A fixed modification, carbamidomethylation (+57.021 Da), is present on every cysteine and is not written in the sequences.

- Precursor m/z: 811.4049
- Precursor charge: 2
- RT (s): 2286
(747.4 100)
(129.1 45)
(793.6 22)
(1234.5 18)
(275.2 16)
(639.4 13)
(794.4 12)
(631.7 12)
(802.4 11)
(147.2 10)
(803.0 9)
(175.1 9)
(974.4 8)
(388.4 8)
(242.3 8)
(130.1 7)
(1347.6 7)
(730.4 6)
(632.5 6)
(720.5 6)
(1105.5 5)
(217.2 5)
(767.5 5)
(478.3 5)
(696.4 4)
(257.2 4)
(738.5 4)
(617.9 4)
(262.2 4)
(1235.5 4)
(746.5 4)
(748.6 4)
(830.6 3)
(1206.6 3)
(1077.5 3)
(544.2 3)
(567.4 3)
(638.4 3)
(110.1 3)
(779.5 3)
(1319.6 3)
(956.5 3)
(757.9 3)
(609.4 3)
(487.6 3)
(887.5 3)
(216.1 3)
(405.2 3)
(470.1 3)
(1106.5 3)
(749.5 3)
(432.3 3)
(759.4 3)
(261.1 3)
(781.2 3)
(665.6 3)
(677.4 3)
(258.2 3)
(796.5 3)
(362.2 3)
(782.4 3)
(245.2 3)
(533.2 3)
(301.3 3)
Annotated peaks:
mz,ion
147.2,y1
275.2,y2
388.4,y3
432.3,y8^2+
631.7,y11^2+
245.2,b2
759.4,b6
887.5,b8
974.4,b9
1105.5,b10
1234.5,b11
1347.6,b12
129.1,y1-H2O
257.2,y2-H2O
956.5,b9-H2O
217.2,a2
1077.5,a10
1206.6,a11
1319.6,a12
1235.5,b11 isotope
Putative IDs:
1. MIDRDQAGSMELKK (confidence 0.99)
Mods: none; Monoisotopic mass: 1620.7964 Da; Error: -0.7 ppm; Backbone bonds with an ion: 9 of 13; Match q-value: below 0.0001; Neutral mass: 1620.795 Da

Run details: The sample: organism: Salmonella enterica serovar Typhimurium; material: cells; medium: M9CA medium with glucose. Enzyme: trypsin. MS used: Orbitrap Fusion Lumos. Fragment masses are of low resolution, good to about 0.5 m/z.